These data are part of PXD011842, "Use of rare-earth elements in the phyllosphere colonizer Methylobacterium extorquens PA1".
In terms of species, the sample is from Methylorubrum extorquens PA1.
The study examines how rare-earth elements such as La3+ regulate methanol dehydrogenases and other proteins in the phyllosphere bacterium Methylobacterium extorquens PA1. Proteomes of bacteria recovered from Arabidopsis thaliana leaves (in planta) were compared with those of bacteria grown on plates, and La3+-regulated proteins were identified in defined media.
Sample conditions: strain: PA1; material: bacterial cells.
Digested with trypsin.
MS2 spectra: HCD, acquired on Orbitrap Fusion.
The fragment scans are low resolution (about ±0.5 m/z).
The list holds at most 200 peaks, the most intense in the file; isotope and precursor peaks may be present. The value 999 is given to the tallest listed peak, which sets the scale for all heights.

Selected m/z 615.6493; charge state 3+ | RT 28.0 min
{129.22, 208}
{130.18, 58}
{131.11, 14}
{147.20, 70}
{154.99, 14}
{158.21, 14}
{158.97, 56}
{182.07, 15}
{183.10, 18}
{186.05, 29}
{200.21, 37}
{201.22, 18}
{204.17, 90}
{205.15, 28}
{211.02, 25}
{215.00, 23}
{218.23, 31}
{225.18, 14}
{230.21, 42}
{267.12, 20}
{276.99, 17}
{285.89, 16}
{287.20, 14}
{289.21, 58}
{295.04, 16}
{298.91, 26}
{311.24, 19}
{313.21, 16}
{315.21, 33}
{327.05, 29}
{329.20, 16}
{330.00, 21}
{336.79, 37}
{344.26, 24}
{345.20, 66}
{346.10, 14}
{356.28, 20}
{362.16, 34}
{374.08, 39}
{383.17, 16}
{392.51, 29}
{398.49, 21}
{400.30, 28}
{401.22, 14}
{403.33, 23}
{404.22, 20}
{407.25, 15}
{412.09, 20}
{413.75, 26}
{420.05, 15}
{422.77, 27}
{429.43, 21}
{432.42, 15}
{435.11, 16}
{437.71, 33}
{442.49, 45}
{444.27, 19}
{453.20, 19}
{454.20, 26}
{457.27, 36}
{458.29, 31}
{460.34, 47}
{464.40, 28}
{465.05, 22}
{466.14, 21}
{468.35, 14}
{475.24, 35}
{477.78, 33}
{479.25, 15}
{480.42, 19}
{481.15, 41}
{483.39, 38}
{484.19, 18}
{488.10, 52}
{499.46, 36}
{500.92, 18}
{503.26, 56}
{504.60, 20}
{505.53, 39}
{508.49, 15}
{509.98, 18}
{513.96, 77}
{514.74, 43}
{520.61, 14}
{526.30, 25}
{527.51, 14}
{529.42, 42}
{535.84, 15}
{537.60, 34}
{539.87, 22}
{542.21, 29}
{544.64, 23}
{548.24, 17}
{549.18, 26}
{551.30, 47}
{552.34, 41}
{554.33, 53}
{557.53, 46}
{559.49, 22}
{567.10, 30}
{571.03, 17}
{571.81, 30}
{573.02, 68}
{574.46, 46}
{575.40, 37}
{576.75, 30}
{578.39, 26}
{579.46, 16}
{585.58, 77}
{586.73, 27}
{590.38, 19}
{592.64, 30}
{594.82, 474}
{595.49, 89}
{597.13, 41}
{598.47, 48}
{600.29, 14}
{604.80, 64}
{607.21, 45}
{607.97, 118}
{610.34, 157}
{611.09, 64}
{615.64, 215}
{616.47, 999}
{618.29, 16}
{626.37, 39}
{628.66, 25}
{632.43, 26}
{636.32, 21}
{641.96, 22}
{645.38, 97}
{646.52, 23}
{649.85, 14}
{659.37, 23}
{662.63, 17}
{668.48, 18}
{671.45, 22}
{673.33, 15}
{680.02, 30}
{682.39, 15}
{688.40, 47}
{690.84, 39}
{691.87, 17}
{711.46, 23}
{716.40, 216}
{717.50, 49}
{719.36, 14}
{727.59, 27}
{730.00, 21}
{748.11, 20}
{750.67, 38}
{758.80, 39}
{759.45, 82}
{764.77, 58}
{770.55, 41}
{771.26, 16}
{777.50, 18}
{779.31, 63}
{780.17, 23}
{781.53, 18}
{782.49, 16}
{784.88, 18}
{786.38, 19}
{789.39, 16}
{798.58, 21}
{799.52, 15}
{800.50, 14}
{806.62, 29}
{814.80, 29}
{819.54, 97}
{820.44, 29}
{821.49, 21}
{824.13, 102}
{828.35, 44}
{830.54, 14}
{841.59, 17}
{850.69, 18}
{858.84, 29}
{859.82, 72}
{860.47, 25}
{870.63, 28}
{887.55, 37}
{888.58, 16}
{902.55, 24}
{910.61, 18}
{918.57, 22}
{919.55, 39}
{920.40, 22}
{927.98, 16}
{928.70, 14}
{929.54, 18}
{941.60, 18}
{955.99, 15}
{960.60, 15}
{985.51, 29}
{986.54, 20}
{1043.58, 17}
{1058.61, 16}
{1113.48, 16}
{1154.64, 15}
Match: KAEHEGFKVMNVADAAK (0.99)
PTMs: none
Molecular formula: C80H129N23O25S
Precursor error: +0.5 ppm
Share of listed intensity explained: 11%
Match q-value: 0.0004
Protein match: Ketol-acid reductoisomerase (NADP(+)) (ilvC, A9VZF3)
Species: Methylorubrum extorquens
Annotation:
129.22	y1-H2O
819.54	y8
595.49	b5
513.96	b9 2+
147.20	y1
779.31	b14 2+
289.21	y3
688.40	y7
574.46	y6
690.84	y13 2+
758.80	y14 2+
218.23	y2
820.44	y8 13C
918.57	y9
329.20	b3